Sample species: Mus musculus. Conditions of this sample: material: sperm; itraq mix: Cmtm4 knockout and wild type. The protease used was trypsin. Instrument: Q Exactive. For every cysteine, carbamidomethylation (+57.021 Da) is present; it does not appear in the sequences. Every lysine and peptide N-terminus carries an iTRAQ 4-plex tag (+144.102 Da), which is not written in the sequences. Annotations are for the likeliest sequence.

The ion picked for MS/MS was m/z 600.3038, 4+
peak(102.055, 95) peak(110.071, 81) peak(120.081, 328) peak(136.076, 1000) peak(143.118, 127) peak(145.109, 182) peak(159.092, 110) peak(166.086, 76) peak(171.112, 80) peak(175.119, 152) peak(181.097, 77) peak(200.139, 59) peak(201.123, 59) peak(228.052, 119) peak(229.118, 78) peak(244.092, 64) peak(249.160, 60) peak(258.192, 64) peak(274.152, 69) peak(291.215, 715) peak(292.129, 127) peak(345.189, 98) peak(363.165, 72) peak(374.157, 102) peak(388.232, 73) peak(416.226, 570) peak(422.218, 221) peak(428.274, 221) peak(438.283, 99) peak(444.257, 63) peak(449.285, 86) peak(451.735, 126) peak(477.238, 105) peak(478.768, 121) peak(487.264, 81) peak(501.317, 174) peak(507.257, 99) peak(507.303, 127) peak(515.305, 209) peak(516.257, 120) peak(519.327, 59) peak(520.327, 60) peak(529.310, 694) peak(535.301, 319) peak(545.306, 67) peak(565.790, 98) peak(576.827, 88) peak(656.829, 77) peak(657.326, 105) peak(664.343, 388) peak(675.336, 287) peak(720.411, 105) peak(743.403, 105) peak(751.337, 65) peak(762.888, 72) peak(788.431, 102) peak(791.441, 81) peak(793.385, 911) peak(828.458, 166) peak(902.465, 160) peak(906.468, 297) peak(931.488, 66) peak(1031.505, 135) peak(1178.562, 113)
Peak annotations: y(1) = 291.215, y(2) = 428.274, y(3) = 515.305, y(4) = 675.336, y(6) = 902.465, y(6)^2 = 451.735, y(7) = 1031.505, y(7)^2 = 516.257, y(8)^2 = 565.790, b(2) = 422.218, b(3) = 535.301, b(4) = 664.343, b(5) = 793.385, b(6) = 906.468, y(4)-H2O = 657.326, y(7)-H2O^2 = 507.257, y(10)-NH3^2 = 656.829, a(3) = 507.303, internal-AV-CO = 143.118, internal-AV = 171.112, internal-VE-CO = 201.123, internal-VE = 229.118, internal-EN = 244.092, internal-YQ = 292.129, internal-YQA = 363.165, immonium E = 102.055, immonium H = 110.071, immonium Y = 136.076, cleaved tag = 145.109
Possible sequences:
1. YNLEELYQAVENLCSHK, almost certain, 99%
Molecular formula: C100[13C]6H164N26[15N]2O33S | Calculated mass: 2397.1878 Da | Matched intensity: 59% | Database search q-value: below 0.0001